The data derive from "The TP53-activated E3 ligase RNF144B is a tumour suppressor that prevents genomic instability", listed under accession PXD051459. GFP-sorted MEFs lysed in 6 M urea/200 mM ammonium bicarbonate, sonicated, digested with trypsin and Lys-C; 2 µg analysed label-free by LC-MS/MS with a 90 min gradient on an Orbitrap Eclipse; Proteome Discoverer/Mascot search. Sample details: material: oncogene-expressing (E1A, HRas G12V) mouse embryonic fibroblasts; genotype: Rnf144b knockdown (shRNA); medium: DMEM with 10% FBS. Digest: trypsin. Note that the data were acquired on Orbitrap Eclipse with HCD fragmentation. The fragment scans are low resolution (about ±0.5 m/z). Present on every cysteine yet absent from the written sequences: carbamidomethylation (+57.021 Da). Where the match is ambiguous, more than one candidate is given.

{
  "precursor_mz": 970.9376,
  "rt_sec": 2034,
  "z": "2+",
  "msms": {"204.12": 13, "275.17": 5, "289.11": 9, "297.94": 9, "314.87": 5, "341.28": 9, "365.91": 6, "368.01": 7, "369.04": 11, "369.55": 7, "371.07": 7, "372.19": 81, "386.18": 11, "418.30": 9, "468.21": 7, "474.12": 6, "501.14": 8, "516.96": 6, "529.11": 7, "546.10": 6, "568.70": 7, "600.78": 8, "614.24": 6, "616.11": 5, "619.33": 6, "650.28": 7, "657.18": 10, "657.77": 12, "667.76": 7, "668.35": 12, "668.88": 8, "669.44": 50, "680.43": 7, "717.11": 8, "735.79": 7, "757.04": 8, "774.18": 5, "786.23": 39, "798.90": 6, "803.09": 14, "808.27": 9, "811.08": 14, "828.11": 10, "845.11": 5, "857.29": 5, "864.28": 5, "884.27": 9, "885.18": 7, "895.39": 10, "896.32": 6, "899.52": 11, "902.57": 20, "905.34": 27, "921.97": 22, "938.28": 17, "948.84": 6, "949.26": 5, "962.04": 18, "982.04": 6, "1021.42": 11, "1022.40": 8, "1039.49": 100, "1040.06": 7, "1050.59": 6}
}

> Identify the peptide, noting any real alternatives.
QEGACQEVPTGDPAEPGAK 0.99

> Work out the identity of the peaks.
[(275.17, "y3"), (372.19, "y4"), (501.14, "y5"), (669.44, "y7"), (1039.49, "y11"), (386.18, "b4"), (546.10, "b5"), (803.09, "b7"), (902.57, "b8"), (1021.42, "y11-H2O"), (297.94, "b3-NH3"), (369.04, "b4-NH3"), (529.11, "b5-NH3"), (657.18, "b6-NH3"), (786.23, "b7-NH3"), (884.27, "b8-H2O"), (962.04, "parent-H2O++")]

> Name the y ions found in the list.
y3, y4, y5, y7 and y11.